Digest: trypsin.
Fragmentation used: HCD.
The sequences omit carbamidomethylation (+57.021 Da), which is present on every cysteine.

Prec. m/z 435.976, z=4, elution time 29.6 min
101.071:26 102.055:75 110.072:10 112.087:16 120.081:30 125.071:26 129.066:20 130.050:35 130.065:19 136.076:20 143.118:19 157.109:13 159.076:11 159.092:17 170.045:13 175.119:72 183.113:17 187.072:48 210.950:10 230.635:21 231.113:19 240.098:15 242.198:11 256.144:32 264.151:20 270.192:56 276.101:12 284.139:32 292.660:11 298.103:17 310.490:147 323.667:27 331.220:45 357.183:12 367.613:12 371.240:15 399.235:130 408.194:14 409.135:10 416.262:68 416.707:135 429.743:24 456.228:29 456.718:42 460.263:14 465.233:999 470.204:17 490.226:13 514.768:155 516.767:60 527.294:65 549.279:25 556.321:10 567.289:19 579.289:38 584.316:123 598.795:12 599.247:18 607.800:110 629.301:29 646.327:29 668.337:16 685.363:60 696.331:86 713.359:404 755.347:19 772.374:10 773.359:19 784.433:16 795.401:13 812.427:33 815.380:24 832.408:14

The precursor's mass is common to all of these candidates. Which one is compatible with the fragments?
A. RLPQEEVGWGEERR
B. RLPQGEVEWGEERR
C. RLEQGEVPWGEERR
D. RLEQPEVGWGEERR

RLEQGEVPWGEERR, listed as C. b and y ions matched: 9 for A, 9 for B, 22 for C and 13 for D.

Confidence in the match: 99%
Peak identities:
* 175.119 = y1
* 331.220 = y2
* 460.263 = y3
* 230.635 = y3++
* 646.327 = y5
* 323.667 = y5++
* 832.408 = y6
* 416.707 = y6++
* 465.233 = y7++
* 310.490 = y7+++
* 514.768 = y8++
* 579.289 = y9++
* 607.800 = y10++
* 270.192 = b2
* 399.235 = b3
* 527.294 = b4
* 264.151 = b4++
* 584.316 = b5
* 292.660 = b5++
* 713.359 = b6
* 357.183 = b6++
* 812.427 = b7
* 157.109 = y1-H2O
* 629.301 = y5-NH3
* 815.380 = y6-NH3
* 408.194 = y6-NH3++
* 456.228 = y7-H2O++
* 456.718 = y7-NH3++
* 598.795 = y10-H2O++
* 567.289 = b5-NH3
* 696.331 = b6-NH3
* 795.401 = b7-NH3
* 242.198 = a2
* 371.240 = a3
* 556.321 = a5
* 685.363 = a6
* 784.433 = a7
* 159.076 = internal GE-CO
* 187.072 = internal GE
* 256.144 = internal PW-CO
* 284.139 = internal PW
* 470.204 = internal PWGE
* 599.247 = internal PWGEE
* 755.347 = internal PWGEER
* 101.071 = immonium Q
* 102.055 = immonium E
* 112.087 = immonium R-NH3
* 159.092 = immonium W